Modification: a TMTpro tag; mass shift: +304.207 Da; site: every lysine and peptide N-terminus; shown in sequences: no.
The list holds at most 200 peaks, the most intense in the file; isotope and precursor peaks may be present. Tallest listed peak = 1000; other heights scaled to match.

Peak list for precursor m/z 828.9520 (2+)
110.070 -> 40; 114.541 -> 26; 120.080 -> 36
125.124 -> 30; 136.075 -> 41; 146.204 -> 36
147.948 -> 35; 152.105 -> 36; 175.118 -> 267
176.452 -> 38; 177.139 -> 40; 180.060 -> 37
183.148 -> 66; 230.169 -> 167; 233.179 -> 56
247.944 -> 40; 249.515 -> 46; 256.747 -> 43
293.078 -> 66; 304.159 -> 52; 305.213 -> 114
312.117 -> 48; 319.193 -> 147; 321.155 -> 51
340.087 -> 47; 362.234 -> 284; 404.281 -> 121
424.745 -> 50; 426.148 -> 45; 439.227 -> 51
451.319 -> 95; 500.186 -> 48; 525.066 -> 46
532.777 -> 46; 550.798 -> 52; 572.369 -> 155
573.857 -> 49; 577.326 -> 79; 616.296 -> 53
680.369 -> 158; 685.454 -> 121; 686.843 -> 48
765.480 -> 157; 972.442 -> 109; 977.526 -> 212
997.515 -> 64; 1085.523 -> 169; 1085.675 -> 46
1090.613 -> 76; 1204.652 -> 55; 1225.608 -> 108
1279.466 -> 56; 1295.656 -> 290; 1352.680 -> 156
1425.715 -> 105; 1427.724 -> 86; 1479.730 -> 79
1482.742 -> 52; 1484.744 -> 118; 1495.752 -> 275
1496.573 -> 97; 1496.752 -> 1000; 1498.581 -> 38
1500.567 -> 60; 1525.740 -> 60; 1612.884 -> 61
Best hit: GPILM[+31.9898]ELQTYR, probability 0.90
PTMs: dioxidation on M5
Molecular formula: C67[13C]7H122N16[15N]2O22S
Monoisotopic mass: 1655.8877 Da
Error: +1.0 ppm
Matched intensity: 32%
Bond coverage: 7 of 10
Neutral mass: 1655.889 Da
Peaks accounted for: y(1) at 175.118; y(3) at 439.227; y(5) at 680.369; y(7) at 972.442; y(8) at 1085.523; y(10) at 1295.656; b(1) at 362.234; b(3) at 572.369; b(4) at 685.454; b(6) at 977.526; b(7) at 1090.613; y(2)-NH3 at 321.155; int PILM[+31.9898]E at 616.296; Y immonium at 136.075; tag ion at 305.213

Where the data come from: The sample under study is from Mus musculus. Experimental condition: strain: C57BL/6J; genotype: wild type; mixed in run: ages 6, 15, 24 and 30 months. The proteins were cleaved with trypsin. Instrument = Orbitrap Fusion Lumos.